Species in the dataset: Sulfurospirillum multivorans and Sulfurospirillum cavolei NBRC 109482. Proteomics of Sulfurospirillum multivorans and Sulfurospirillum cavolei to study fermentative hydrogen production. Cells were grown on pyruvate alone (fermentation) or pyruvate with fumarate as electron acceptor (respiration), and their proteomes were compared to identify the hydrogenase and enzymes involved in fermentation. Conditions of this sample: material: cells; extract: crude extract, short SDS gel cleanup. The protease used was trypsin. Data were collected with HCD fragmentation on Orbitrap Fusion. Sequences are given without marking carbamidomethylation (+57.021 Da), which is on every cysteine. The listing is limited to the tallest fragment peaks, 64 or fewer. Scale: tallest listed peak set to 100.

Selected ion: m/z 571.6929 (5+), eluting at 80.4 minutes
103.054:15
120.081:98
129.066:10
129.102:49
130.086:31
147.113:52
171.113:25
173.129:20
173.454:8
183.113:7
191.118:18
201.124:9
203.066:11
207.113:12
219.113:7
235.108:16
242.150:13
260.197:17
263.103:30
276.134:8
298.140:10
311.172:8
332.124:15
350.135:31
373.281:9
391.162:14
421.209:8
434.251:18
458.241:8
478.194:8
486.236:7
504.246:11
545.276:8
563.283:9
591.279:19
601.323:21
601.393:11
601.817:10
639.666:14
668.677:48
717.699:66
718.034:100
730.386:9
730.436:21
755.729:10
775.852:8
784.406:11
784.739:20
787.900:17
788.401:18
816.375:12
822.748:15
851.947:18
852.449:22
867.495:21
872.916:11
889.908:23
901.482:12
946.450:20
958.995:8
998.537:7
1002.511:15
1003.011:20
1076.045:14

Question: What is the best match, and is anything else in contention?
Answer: IGAFDSIFSDVKDKEGFMHEVELIK
Confidence: almost certain

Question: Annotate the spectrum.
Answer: y18 3+ M+1 at 718.03; immonium F at 120.08; y18 3+ at 717.70; y1 at 147.11; y1-H2O at 129.10; y17 3+ at 668.68; int(FDS) at 350.14; y1-NH3 at 130.09; int(FD) at 263.10; b2 at 171.11; y14 2+ M+1 at 852.45; y7 at 867.50; y15 3+ at 601.32; y6 at 730.44; y17 2+ M+1 at 1003.01; y20 3+ M+1 at 784.74; int(SI-CO) at 173.13; b6 at 591.28; y14 2+ at 851.95; y13 2+ M+1 at 788.40; y7 2+ at 434.25; int(AF-CO) at 191.12; y13 2+ at 787.90; y2 at 260.20; int(FS) at 235.11; int(FDS-H2O) at 332.12; y21 3+ at 822.75; y17 2+ at 1002.51; y18 2+ at 1076.05; y16 3+ at 639.67; int(GAFD) at 391.16; b3 at 242.15; int(FS-CO) at 207.11; y15 2+ at 901.48; y5 at 601.39; b5 at 504.25; int(DS) at 203.07; y20 3+ at 784.41; int(GA) at 129.07; y10 2+ at 601.82; int(SI) at 201.12; y3 at 373.28; a6 at 563.28; y12 2+ at 730.39; y16 2+ at 959.00; int(GAF) at 276.13; int(AF) at 219.11; int(SI-H2O) at 183.11; b5-H2O at 486.24; y8 at 998.54

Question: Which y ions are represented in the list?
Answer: y1, y2, y3, y5, y6, y7, y8, y10, y12, y13, y14, y15, y16, y17, y18, y20 and y21.

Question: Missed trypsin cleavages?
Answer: 2, located after K12 and K14.

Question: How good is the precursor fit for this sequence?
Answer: Using the theoretical m/z of 571.6925, one obtains an error of +0.8 ppm.